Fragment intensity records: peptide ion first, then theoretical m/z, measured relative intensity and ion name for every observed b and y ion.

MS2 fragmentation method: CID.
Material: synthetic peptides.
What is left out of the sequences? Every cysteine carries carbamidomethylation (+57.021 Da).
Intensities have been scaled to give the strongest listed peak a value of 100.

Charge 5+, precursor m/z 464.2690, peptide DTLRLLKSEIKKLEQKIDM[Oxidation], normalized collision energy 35
	166.053 3 y1
	217.082 4 b2
	281.080 1 y2
	394.164 5 y3
	420.769 2 b7++
	421.244 100 y10+++
	433.266 1 b11+++
	446.726 2 y7++
	475.964 2 b12+++
	486.267 2 b4
	493.269 6 y12+++
	510.773 14 y8++
	513.659 1 b13+++
	522.259 16 y4
	528.806 28 b9++
	535.968 13 y13+++
	556.673 2 b14+++
	573.662 4 y14+++
	574.821 6 y9++
	599.351 3 b5
	611.357 5 y15+++
	631.363 2 y10++
	642.058 2 b16+++
	650.318 1 y5
	679.753 2 b17+++
	695.884 1 y11++
	712.435 10 b6
	713.443 4 b12++
	739.400 3 y12++
	779.360 1 y6
	840.530 1 b7

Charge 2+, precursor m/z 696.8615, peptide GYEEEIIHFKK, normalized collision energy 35
	221.092 11 b2
	275.208 16 y2
	350.135 14 b3
	393.255 2 y6++
	422.276 49 y3
	457.777 6 y7++
	479.177 14 b4
	486.227 2 b8++
	522.298 26 y8++
	559.335 100 y4
	586.819 48 y9++
	608.220 33 b5
	623.809 8 b10++
	668.351 36 y10++
	672.419 86 y5
	721.304 47 b6
	785.503 60 y6
	834.388 32 b7
	914.546 68 y7
	971.447 67 b8
	1043.588 53 y8
	1118.515 60 b9
	1172.631 27 y9
	1246.610 74 b10

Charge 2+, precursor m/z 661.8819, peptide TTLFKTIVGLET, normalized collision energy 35
	203.103 2 b2
	249.108 17 y2
	316.187 4 b3
	346.703 2 b6++
	362.192 2 y3
	403.245 2 b7++
	419.214 32 y4
	430.758 4 y8++
	463.255 8 b4
	481.289 6 b9++
	504.292 9 y9++
	518.282 30 y5
	537.832 34 b10++
	560.834 19 y10++
	591.350 28 b5
	602.353 62 b11++
	611.358 19 y11++
	631.366 70 y6
	692.398 4 b6
	732.414 17 y7
	805.482 36 b7
	860.509 19 y8
	904.550 100 b8
	961.572 8 b9
	1007.577 15 y9
	1074.656 74 b10
	1120.661 13 y10
	1203.698 2 b11

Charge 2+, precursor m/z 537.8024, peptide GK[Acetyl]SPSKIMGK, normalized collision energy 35
	204.134 7 y2
	228.134 36 b2
	315.166 28 b3
	332.197 2 y6++
	335.175 11 y3
	370.719 10 b7++
	380.723 2 y7++
	412.219 3 b4
	424.239 82 y8++
	448.259 6 y4
	464.750 3 b9++
	499.251 2 b5
	509.292 12 y9++
	576.354 3 y5
	627.346 3 b6
	663.386 5 y6
	740.430 13 b7
	760.439 62 y7
	847.471 100 y8
	871.471 13 b8
	928.492 17 b9